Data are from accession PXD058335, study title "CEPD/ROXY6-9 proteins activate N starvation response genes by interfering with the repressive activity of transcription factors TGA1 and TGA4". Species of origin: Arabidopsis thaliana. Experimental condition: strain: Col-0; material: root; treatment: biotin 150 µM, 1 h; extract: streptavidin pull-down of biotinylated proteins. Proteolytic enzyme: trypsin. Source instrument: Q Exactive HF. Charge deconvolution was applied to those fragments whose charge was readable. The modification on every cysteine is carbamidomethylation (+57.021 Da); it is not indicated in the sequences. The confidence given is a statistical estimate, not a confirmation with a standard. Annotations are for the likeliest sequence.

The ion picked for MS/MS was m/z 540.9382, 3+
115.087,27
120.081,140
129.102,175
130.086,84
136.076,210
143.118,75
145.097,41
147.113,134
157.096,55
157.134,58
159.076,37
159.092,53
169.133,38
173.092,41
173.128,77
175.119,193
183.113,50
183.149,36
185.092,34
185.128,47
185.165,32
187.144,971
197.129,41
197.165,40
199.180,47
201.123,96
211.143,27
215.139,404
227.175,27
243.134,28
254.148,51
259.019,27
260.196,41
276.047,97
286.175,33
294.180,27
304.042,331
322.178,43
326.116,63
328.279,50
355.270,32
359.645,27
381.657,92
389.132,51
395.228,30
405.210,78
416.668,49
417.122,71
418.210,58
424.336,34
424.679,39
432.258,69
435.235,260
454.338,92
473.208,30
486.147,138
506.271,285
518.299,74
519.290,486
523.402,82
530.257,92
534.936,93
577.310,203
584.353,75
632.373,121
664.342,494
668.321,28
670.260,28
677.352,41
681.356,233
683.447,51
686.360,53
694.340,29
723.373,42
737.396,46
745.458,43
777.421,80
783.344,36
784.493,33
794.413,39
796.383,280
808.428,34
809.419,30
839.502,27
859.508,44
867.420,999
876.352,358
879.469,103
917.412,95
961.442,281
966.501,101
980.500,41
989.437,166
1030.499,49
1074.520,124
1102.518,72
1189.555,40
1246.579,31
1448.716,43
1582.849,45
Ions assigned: 145.097 (a2) | 173.092 (b2) | 175.119 (y1) | 286.175 (b3) | 381.657 (b7 2+) | 432.258 (y4) | 519.290 (y5) | 534.936 (p-H2O 3+) | 632.373 (y6) | 668.321 (y12 2+) | 745.458 (y7) | 859.508 (y8) | 876.352 (b8) | 961.442 (a9) | 989.437 (b9) | 1074.520 (a10) | 1102.518 (b10) | 1189.555 (b11) | 1246.579 (b12) | 1448.716 (y13)
Putative peptide: TALSHVDNLISGVTR plus a calcium ion in place of two protons (+37.947 Da), site not determined 0.90
Precursor neutral mass: 1619.793 Da